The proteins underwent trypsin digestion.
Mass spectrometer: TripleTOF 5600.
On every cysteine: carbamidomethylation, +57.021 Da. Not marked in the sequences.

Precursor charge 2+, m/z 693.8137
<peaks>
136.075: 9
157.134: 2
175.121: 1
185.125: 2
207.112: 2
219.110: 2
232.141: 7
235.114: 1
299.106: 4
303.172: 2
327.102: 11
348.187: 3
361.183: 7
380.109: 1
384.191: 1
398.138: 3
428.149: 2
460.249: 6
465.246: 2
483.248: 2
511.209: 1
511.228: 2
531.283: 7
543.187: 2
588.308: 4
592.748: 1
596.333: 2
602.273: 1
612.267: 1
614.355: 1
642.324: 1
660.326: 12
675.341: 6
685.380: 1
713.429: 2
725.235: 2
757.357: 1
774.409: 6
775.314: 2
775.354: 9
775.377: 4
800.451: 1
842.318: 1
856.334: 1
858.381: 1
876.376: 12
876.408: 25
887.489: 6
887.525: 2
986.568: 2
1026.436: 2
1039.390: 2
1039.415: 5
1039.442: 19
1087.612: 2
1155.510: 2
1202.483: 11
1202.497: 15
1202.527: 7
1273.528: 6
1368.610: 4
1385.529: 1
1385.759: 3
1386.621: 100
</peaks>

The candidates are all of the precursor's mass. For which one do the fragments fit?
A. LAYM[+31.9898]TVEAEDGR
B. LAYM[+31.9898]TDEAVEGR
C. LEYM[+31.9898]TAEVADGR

B
Matched b and y ion counts: 12 for A, 18 for B and 4 for C.

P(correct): 90%
Annotated peaks:
ion	m/z
precursor	1386.621
y8	876.408
y9	1039.442
y10	1202.497
y6	660.326
y7	775.354
Imm-Y	136.075
y2	232.141
y5	531.283
y3	361.183
y4	460.249
y11	1273.528
b3	348.187
AYM[+31.9898] internal	398.138
a2	157.134
b9	1026.436
b2	185.125
b10	1155.510
b4	511.228
YM[+31.9898]T internal	428.149
b5	612.267
b7	856.334
y9-H2O++	511.209
y1	175.121
y10-H2O++	592.748
y6-H2O	642.324
y7-H2O	757.357
y8-H2O	858.381
M[+31.9898]TD internal	380.109